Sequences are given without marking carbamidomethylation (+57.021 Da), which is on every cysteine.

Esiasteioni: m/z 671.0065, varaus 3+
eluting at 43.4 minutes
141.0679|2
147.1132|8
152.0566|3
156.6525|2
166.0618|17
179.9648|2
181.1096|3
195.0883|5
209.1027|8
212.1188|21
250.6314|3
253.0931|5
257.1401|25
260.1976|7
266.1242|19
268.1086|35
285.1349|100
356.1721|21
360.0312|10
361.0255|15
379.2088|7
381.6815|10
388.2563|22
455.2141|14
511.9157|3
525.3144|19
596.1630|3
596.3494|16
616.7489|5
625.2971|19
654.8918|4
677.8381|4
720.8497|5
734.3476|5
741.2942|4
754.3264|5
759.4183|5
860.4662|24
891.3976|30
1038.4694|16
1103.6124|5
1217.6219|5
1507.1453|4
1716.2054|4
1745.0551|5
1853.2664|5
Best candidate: FHALTSHDEITYAHGALK
Estimated probability: 99%
Other contenders: n/a
Modified residues: none
Formula: C91H135N25O27
Calculated mass: 2009.9959 Da
Error: +0.9 ppm
Matched intensity: 60%
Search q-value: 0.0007
Observed mass: 2009.998 Da
Order taken from the database: F1-H2, L4-S6, G15-A16
Interpreted peaks:
147.1132	y1
181.1096	int(HA-CO)
195.0883	int(HG)
209.1027	int(HA)
253.0931	int(HD)
257.1401	a2
260.1976	y2
266.1242	int(AHG)
285.1349	b2
356.1721	b3
379.2088	int(HGAL)
388.2563	y4
455.2141	b8(2+)
525.3144	y5
596.3494	y6
677.8381	y12(2+)
759.4183	y7
860.4662	y8
1038.4694	b9
1217.6219	y11

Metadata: Sample details: organism: Bacillus sp. Protease for the digest: trypsin.